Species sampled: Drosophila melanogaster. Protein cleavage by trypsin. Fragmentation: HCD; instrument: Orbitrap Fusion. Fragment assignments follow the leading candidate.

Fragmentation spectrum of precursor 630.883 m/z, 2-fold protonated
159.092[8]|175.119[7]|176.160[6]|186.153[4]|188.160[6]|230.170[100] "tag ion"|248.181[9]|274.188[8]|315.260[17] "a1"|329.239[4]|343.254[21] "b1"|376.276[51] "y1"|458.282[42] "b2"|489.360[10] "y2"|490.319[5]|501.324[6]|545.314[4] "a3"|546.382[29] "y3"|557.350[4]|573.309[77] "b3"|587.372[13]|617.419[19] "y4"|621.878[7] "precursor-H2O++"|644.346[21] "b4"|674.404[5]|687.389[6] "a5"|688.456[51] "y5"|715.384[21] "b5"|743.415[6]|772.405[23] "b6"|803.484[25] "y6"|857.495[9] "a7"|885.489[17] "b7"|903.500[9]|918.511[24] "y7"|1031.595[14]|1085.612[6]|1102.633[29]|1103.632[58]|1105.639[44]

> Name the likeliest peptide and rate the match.
(tmt)-LDDAAGLK(tmt)
Match probability: 0.99
Other contenders: none found

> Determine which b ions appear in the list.
b1, b2, b3, b4, b5, b6 and b7.

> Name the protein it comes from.
FI03275p (CG32164-RA, B5RIL6), residues 778 to 785 (shared; other genes: 2).

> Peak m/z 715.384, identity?
Peak at m/z 715.384, assigned b5: the first 5 residues (LDDAA), charge 1+.

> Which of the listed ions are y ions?
y1, y2, y3, y4, y5, y6 and y7.